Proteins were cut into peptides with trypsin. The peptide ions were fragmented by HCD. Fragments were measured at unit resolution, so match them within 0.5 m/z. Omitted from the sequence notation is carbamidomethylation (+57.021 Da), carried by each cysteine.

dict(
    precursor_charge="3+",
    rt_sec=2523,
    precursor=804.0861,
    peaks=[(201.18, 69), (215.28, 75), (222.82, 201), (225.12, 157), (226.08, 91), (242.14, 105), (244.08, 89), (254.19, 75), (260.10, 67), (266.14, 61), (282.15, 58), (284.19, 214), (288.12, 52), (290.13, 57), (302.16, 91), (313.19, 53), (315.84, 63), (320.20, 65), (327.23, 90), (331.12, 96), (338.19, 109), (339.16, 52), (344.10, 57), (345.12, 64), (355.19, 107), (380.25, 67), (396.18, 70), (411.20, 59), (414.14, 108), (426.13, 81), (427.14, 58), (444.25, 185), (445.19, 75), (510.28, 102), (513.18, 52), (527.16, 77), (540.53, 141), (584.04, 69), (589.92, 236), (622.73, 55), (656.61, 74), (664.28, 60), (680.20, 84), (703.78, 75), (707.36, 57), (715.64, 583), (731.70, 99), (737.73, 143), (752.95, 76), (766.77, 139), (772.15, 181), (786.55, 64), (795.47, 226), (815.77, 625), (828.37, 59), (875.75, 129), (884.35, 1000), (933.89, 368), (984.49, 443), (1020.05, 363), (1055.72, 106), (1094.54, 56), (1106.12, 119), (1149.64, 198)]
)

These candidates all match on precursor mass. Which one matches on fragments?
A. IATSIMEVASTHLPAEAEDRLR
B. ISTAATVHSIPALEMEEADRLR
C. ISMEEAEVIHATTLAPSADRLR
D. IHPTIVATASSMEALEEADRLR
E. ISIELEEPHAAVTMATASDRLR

ISTAATVHSIPALEMEEADRLR, listed as B.

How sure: 99%
Identified fragments: 201.18 is b2 | 222.82 is y3++ or b5++ | 284.19 is b3-H2O | 288.12 is y2 | 302.16 is b3 | 315.84 is y5++ | 355.19 is b4-H2O | 380.25 is y6++ | 444.25 is y3 or b5 | 510.28 is y8++ | 589.92 is y15+++ | 680.20 is y18+++ | 715.64 is y12++ | 737.73 is y20+++ | 752.95 is b15-H2O++ | 766.77 is y21+++ | 772.15 is y13++ | 815.77 is y14++ | 884.35 is y15++ | 933.89 is y16++ | 1149.64 is b12